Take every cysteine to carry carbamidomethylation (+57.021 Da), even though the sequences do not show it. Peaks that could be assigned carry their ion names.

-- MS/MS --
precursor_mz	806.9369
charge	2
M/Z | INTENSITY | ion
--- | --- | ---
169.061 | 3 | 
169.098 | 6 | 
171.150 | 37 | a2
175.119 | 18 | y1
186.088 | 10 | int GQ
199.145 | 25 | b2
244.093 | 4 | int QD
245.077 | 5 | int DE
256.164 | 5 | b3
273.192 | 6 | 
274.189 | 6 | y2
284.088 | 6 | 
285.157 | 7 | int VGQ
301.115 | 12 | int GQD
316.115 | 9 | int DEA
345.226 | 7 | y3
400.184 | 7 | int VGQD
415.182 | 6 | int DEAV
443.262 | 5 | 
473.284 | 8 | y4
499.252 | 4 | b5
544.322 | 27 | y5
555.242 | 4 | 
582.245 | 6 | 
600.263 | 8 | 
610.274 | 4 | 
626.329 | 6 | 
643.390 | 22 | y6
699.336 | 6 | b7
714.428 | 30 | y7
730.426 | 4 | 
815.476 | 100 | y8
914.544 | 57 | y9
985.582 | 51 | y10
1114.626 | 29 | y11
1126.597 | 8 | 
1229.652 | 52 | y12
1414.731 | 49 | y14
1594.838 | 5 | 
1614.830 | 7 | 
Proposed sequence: VVGQDEAVTAVAQAVR (confidence 99%)
PTMs: none | Chemical formula: C68H117N21O24 | Mass error: +0.8 ppm | Share of listed intensity explained: 89% | Protein: ATP-dependent Clp protease ATP-binding subunit ClpC (clpC1, A0ABY3YVF4) | Location: 533-548 | Organism: Streptomyces rimosus | Observed mass: 1611.859 Da

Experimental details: Source organism: Streptomyces rimosus subsp. rimosus. Experimental condition: material: cells. The proteins had been digested by trypsin. Instrument: Q Exactive HF. The software merged each recognised isotope cluster into one peak at charge 1.